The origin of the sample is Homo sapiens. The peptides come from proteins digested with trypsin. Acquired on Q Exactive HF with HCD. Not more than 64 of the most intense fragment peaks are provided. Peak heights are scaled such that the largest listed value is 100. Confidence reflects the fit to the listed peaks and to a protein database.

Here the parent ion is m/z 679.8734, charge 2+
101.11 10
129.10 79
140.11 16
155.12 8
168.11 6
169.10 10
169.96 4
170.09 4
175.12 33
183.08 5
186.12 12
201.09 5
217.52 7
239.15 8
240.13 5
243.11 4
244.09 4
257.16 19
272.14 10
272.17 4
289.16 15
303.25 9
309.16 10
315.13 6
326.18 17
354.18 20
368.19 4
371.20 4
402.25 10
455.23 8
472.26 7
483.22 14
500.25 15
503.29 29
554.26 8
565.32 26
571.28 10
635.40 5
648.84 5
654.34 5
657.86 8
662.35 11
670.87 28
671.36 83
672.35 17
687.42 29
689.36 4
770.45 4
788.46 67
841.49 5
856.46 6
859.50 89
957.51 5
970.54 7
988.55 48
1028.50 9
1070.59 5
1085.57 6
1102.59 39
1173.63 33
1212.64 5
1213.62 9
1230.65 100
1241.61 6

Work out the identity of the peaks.
* 101.11 = a1
* 168.11 = b2-H2O
* 169.10 = b2-NH3
* 175.12 = y1
* 183.08 = internal EA-H2O
* 186.12 = b2
* 201.09 = internal EA
* 239.15 = b3-H2O
* 240.13 = b3-NH3
* 243.11 = internal GAN
* 244.09 = internal NE
* 257.16 = b3
* 272.14 = y2-NH3
* 289.16 = y2
* 315.13 = internal ANE
* 354.18 = b4-NH3
* 371.20 = b4
* 402.25 = y3
* 472.26 = a5
* 483.22 = b5-NH3
* 500.25 = b5
* 503.29 = y4
* 554.26 = b6-NH3
* 571.28 = b6
* 670.87 = precursor-H2O++
* 671.36 = precursor-NH3++
* 687.42 = y5
* 770.45 = y6-H2O
* 788.46 = y6
* 841.49 = y7-H2O
* 856.46 = b8
* 859.50 = y7
* 957.51 = b9
* 970.54 = y8-H2O
* 988.55 = y8
* 1070.59 = b10
* 1085.57 = y9-NH3
* 1102.59 = y9
* 1173.63 = y10
* 1212.64 = y11-H2O
* 1213.62 = y11-NH3
* 1230.65 = y11

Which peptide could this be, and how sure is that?
1) KGANEATK(prop)TLNR - probable